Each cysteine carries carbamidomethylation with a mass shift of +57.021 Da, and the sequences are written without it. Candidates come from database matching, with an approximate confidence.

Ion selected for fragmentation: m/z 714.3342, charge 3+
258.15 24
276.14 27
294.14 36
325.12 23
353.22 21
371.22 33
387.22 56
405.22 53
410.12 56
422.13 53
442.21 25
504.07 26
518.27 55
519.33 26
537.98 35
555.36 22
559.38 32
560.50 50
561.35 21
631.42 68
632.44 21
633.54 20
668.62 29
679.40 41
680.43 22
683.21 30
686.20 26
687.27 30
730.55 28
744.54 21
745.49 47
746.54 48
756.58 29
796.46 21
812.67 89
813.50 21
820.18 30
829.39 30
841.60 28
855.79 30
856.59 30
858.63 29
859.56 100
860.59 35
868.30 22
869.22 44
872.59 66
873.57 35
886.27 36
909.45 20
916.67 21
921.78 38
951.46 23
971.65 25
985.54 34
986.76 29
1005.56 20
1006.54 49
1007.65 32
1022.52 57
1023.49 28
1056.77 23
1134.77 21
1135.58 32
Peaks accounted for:
ion	m/z
y2	276.14
y3	405.22
y4	518.27
y5	631.42
y6	745.49
y7	859.56
y8	1006.54
y8(2+)	504.07
y9(2+)	560.50
y14(2+)	886.27
y15(2+)	921.78
b4	371.22
b9	1022.52
b10	1135.58
b14(2+)	812.67
b15(2+)	869.22
y2-H2O	258.15
b4-H2O	353.22
b10-H2O(2+)	559.38
y5+i	632.44
y7+i	860.59
y8+i	1007.65
b9+i	1023.49
Best hit: EAVADYDEEIFNNLLEEK 0.99
PTMs: none
Molecular formula: C94H141N21O36
Precursor error: -1.9 ppm
Bonds covered: 10 of 17
Protein: Elongation factor G (fusA, Q601W8)
Protein positions: 216-233
Organism: Mesomycoplasma hyopneumoniae
Observed mass: 2139.981 Da
Specificity: one end was not made by the enzyme

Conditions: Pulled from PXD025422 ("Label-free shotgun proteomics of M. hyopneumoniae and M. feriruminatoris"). Species in the dataset: Mesomycoplasma hyopneumoniae 232 and Mycoplasma feriruminatoris. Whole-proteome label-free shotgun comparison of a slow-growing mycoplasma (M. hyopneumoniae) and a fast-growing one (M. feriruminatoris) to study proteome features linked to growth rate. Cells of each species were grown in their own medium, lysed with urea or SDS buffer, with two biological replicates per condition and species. Sample details: strain: 232; material: cells; medium: Hayflick medium without glucose with 0.5% sodium pyruvate; time: 48 h growth. Proteolysis: trypsin. Fragmentation was carried out by CID, with LTQ Orbitrap Velos as the instrument. Fragment m/z values are accurate only to about 0.5.